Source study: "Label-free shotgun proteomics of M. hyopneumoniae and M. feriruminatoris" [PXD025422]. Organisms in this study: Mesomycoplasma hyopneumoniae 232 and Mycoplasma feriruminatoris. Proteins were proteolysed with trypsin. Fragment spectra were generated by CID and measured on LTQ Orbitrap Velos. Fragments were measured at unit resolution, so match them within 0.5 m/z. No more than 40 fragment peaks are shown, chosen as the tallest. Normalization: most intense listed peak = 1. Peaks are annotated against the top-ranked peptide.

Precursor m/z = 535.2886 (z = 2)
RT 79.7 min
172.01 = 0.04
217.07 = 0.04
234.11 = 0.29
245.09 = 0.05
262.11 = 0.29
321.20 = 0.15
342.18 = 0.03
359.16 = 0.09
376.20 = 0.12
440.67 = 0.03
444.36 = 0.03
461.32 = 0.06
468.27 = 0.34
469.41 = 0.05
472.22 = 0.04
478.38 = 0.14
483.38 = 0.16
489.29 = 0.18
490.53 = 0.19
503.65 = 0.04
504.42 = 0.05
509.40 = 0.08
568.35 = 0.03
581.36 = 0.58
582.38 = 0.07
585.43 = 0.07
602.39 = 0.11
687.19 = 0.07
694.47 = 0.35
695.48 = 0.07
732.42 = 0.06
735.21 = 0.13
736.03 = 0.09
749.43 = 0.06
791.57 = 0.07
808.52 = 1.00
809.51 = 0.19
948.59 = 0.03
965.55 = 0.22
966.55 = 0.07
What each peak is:
y_2-NH3 217.07
a_2 or y_2 234.11
b_2-NH3 245.09
b_2 262.11
y_3 321.20
b_3-NH3 359.16
b_3 376.20
a_4 461.32
y_4 468.27
y_4 13C 469.41
b_4-NH3 472.22
y_8++ 478.38
b_4 489.29
y_5 581.36
y_5 13C 582.38
b_5-NH3 585.43
b_5 602.39
y_6 694.47
y_6 13C 695.48
b_6-NH3 732.42
b_6 749.43
y_7-NH3 791.57
y_7 808.52
y_7 13C 809.51
Proposed sequence: NFNILFSSK [very strong]
Mods: none | Mass error: +2.1 ppm | Matched intensity: 78% | Taxon: Mesomycoplasma hyopneumoniae | Precursor neutral mass: 1068.563 Da | Order taken from the database: S7-K9